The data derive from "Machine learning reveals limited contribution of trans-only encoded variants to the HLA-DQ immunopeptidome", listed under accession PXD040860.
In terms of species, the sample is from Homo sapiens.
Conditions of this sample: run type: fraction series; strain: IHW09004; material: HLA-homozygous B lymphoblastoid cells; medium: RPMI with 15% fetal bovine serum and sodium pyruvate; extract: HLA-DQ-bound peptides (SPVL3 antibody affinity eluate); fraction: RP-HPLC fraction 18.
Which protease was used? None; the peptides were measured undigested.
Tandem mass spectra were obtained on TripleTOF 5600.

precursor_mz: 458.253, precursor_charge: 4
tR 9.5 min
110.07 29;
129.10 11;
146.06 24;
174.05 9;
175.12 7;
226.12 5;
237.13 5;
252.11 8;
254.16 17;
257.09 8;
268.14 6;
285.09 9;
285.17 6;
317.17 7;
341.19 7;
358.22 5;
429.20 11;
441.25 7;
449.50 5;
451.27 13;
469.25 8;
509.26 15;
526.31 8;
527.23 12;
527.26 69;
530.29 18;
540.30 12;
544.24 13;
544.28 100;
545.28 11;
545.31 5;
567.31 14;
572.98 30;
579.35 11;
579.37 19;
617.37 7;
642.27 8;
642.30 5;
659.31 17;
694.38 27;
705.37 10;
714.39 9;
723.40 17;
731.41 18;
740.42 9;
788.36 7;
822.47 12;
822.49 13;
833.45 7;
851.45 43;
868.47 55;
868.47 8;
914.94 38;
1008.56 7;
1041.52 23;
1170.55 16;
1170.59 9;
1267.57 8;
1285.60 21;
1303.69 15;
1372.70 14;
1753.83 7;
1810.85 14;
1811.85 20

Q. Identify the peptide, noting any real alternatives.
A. LQRQPQAWKDKYIR - near certain, 99%

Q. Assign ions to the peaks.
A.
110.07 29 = n/a;
129.10 11 = n/a;
146.06 24 = n/a;
174.05 9 = n/a;
175.12 7 = y1;
226.12 5 = n/a;
237.13 5 = n/a;
252.11 8 = n/a;
254.16 17 = n/a;
257.09 8 = n/a;
268.14 6 = n/a;
285.09 9 = n/a;
285.17 6 = n/a;
317.17 7 = n/a;
341.19 7 = n/a;
358.22 5 = n/a;
429.20 11 = n/a;
441.25 7 = n/a;
449.50 5 = n/a;
451.27 13 = y3;
469.25 8 = n/a;
509.26 15 = n/a;
526.31 8 = b4;
527.23 12 = n/a;
527.26 69 = n/a;
530.29 18 = y12 3+;
540.30 12 = y8 2+;
544.24 13 = n/a;
544.28 100 = n/a;
545.28 11 = n/a;
545.31 5 = n/a;
567.31 14 = n/a;
572.98 30 = y13 3+;
579.35 11 = n/a;
579.37 19 = y4;
617.37 7 = n/a;
642.27 8 = n/a;
642.30 5 = n/a;
659.31 17 = n/a;
694.38 27 = y5;
705.37 10 = n/a;
714.39 9 = n/a;
723.40 17 = n/a;
731.41 18 = n/a;
740.42 9 = n/a;
788.36 7 = n/a;
822.47 12 = b7;
822.49 13 = y6;
833.45 7 = n/a;
851.45 43 = n/a;
868.47 55 = n/a;
868.47 8 = n/a;
914.94 38 = n/a;
1008.56 7 = b8;
1041.52 23 = n/a;
1170.55 16 = n/a;
1170.59 9 = n/a;
1267.57 8 = n/a;
1285.60 21 = n/a;
1303.69 15 = n/a;
1372.70 14 = n/a;
1753.83 7 = n/a;
1810.85 14 = n/a;
1811.85 20 = n/a

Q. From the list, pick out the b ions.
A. b4, b7 and b8.

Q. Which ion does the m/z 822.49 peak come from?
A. You are looking at y6 at m/z 822.49, which corresponds to the last 6 residues (KDKYIR), charge 1+.